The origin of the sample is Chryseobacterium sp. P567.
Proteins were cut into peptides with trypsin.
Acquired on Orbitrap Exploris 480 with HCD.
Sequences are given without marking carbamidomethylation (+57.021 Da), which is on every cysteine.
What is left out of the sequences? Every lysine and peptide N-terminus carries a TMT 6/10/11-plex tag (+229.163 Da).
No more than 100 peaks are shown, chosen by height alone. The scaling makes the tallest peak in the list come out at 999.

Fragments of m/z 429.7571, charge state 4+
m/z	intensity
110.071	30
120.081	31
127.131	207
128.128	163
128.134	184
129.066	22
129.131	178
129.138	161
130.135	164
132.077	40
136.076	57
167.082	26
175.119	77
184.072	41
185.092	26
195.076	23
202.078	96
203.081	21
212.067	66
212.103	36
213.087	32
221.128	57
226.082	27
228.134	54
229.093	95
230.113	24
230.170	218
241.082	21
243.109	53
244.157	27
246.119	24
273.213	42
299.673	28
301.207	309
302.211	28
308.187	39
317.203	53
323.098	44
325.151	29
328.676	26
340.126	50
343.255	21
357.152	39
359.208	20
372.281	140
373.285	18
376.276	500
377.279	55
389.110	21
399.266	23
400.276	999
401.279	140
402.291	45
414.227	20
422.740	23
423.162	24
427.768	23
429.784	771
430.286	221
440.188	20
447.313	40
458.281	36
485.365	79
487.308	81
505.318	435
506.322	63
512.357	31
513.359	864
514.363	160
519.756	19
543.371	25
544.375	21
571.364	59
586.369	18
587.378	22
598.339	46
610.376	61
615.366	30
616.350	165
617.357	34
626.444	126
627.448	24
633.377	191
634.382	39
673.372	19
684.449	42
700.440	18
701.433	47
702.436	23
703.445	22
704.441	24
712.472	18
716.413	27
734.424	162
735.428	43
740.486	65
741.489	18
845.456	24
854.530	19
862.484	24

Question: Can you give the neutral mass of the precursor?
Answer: 1714.999 Da [(m/z − 1.00728) × 4].

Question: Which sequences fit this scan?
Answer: AVIINNQTQEK - 99%

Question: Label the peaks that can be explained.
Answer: y1 (376.276); y2 (505.318); y3 (633.377); y4 (734.424); y5 (862.484); b1 (301.207); b2 (400.276); b3 (513.359); b4 (626.444); b5 (740.486); b6 (854.530); y2-H2O (487.308); y2-H2O++ (244.157); y3-H2O (615.366); y3-NH3 (616.350); y3-H2O++ (308.187); y4-H2O (716.413); y5-NH3 (845.456); y5-H2O++ (422.740); a1 (273.213); a2 (372.281); a3 (485.365); QT-H2O internal (212.103); IN internal (228.134); NN internal (229.093); QT internal (230.113); NQ internal (243.109); NNQ internal (357.152); tag ion (230.170); reporter (127.131); reporter (128.128); reporter (128.134); reporter (129.131); reporter (129.138); reporter (130.135); b1 13C (302.211); a2 13C (373.285); y1 13C (377.279); b2 13C (401.279); y2 13C (506.322); b3 13C (514.363); y3-NH3 13C (617.357); b4 13C (627.448); y3 13C (634.382); y4 13C (735.428); b5 13C (741.489)

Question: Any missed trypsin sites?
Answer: None present.

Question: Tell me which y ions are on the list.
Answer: y1, y2, y3, y4 and y5.

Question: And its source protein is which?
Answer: Thioredoxin reductase (trxB, A0A411DKR9, Chryseobacterium indologenes), residues 220 to 230.